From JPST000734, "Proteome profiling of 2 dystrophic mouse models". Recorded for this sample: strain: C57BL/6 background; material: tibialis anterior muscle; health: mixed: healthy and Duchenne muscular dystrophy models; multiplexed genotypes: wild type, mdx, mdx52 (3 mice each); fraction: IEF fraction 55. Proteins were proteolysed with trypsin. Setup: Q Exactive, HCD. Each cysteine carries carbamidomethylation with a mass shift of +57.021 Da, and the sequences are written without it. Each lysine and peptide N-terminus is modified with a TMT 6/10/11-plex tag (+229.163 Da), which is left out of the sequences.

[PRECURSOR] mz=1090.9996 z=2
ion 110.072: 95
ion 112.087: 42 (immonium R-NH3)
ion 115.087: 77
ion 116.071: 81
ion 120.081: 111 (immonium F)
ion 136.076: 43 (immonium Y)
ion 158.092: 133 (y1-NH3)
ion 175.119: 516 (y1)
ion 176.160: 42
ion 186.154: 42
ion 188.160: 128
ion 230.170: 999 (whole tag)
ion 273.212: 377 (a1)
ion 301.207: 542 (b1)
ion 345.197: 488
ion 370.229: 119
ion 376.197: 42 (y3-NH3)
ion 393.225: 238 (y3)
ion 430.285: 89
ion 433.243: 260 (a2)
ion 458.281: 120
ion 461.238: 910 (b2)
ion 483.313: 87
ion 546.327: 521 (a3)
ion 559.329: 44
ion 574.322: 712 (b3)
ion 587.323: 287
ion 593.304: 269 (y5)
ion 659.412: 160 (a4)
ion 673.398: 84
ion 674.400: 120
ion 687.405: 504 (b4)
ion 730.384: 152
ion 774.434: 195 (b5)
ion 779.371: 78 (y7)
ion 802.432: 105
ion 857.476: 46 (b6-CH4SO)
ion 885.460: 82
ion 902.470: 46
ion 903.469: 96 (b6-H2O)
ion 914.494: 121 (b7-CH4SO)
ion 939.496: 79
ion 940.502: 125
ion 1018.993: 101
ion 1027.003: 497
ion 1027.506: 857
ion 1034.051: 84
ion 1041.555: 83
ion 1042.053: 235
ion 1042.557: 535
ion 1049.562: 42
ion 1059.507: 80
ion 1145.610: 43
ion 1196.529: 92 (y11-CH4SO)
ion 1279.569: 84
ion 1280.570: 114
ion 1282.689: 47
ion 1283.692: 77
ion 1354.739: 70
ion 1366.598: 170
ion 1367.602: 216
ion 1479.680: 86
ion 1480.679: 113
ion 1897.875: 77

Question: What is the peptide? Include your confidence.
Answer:
1. ACLISM[Oxidation]GYNM[Oxidation]GEAEFAR	99%

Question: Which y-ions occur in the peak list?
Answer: y1, y3, y5 and y7.

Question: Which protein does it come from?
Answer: F-actin cross-linking protein (Actn1, A1BN54), residues 773 to 789.